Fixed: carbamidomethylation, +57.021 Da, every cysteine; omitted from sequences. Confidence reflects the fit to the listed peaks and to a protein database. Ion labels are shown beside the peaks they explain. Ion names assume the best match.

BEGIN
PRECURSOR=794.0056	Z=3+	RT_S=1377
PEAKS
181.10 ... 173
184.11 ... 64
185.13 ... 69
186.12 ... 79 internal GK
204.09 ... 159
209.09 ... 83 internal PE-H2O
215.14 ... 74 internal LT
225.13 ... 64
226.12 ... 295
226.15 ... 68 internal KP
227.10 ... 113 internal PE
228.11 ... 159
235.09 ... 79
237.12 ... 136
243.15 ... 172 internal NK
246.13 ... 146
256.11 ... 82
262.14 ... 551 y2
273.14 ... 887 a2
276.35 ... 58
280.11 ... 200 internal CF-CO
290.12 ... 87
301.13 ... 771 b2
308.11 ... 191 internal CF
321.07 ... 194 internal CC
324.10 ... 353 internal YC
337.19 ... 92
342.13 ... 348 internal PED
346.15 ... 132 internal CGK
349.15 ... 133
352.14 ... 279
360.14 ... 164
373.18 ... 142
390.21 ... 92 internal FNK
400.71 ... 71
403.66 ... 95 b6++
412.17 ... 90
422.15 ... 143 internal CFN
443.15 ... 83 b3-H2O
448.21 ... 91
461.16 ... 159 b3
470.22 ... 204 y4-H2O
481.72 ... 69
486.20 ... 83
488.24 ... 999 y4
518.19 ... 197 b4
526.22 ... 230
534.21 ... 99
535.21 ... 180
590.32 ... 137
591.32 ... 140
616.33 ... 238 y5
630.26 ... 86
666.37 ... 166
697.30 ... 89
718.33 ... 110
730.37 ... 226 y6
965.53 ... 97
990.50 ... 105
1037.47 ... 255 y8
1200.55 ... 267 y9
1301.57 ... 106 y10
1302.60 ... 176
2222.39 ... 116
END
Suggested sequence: HYCGKCCLTYCFNKPEDK (firm)
Mods: only the fixed ones; Chemical formula: C101H150N28O31S4; Error: +1.9 ppm; Bond coverage: 11 of 17; Protein match: Ubiquitin-ribosomal protein eS31 fusion protein (RPS27A, P62979); Position in protein: 139-156; Protein's organism: Homo sapiens

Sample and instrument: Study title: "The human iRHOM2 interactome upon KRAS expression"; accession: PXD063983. Derived from Homo sapiens. Recorded for this sample: material: cells (anti-HA immunoprecipitate); genotype: empty vector; treatment: KRAS G12V expression; medium: DMEM high glucose with 10% FBS; extract: anti-HA pull-down, on-bead tryptic digest. The protease here was trypsin. Spectra were acquired by HCD fragmentation; the instrument was Q Exactive.